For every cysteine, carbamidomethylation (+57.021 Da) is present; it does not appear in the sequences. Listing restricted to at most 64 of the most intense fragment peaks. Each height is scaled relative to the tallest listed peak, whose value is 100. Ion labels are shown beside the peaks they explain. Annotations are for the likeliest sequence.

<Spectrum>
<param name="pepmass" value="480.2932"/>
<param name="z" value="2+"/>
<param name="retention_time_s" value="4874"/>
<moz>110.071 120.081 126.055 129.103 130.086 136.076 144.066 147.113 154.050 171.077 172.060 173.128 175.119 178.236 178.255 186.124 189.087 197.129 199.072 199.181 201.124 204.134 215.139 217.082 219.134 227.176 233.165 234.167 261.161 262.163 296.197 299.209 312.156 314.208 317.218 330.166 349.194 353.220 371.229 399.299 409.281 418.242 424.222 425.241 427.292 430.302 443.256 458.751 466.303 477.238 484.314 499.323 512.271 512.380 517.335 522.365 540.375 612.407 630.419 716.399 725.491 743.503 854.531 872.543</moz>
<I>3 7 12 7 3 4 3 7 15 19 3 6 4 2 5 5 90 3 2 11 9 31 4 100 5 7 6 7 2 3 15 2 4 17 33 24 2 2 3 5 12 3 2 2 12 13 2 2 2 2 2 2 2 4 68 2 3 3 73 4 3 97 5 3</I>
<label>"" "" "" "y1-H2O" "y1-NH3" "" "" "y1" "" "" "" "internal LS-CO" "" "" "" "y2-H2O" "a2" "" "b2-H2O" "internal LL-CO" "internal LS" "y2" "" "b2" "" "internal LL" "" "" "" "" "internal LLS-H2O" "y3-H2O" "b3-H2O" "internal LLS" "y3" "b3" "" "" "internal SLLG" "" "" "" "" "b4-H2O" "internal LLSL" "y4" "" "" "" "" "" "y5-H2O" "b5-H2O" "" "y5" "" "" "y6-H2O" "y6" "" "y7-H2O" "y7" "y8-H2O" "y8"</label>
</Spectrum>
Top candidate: SELLSLLGK 0.99
Mods: none
Formula: C43H78N10O14
Mass error: +2.0 ppm
Backbone bonds with an ion: 8 of 8
Protein match: AAA+ ATPase domain-containing protein (Moth_0638, Q2RKS3)
Location: 970-978
Species: Moorella thermoacetica
Residues whose order the peaks leave open: none

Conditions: organism=Moorella thermoacetica ATCC 39073. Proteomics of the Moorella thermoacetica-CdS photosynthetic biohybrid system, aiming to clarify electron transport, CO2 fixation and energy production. Conditions of this sample: strain: ATCC 39073. The digest was prepared with trypsin. Spectra were acquired by HCD fragmentation; the instrument was Orbitrap Fusion Lumos.